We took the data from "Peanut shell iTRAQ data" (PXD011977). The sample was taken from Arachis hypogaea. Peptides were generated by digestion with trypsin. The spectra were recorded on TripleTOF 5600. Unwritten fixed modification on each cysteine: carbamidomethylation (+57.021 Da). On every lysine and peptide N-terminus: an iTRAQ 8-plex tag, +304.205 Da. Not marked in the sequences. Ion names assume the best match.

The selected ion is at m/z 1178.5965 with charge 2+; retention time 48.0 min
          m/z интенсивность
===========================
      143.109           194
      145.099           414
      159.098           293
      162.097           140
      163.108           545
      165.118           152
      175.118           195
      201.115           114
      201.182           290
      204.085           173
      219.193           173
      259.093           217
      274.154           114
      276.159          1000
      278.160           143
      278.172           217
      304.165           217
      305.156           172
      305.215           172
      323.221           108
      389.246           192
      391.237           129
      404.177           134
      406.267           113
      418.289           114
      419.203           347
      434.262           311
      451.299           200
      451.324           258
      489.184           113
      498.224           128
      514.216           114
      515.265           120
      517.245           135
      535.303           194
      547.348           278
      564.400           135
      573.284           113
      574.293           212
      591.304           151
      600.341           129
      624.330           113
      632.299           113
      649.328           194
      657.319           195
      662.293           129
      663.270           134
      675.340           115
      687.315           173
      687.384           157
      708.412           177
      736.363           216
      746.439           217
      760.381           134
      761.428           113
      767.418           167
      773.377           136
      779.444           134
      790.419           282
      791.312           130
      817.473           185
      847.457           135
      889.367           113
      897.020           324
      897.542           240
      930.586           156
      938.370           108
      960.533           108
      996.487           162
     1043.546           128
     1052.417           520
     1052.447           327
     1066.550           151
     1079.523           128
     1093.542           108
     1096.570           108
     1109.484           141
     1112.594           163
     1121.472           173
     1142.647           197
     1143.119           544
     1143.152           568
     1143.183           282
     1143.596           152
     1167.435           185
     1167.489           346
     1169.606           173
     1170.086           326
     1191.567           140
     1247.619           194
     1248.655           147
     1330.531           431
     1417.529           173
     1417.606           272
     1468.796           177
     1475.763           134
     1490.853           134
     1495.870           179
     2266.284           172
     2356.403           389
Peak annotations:
- y1 +R, 175.118
- y2 +E, 304.165
- y10, 1247.619
- b1 +T, 406.267
- b2 +E, 535.303
- b4 +NS, 736.363
- b6 +PY, 996.487
- prec-H2O^2, 1169.606
- prec-NH3^2, 1170.086
- whole tag, 305.215
First choice: TENSPYLGFIYTSFQER
Chance of being right: 0.90
PTMs: only the fixed ones
Formula: C101[13C]7H158N25[15N]O33
Calculated mass: 2355.1690 Da
Precursor error: +4.0 ppm
Cleavages seen: 7 of 16
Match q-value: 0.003
Observed mass: 2355.178 Da
Residues the ladder does not order: N3-S4, P5-Y6, G8-Q15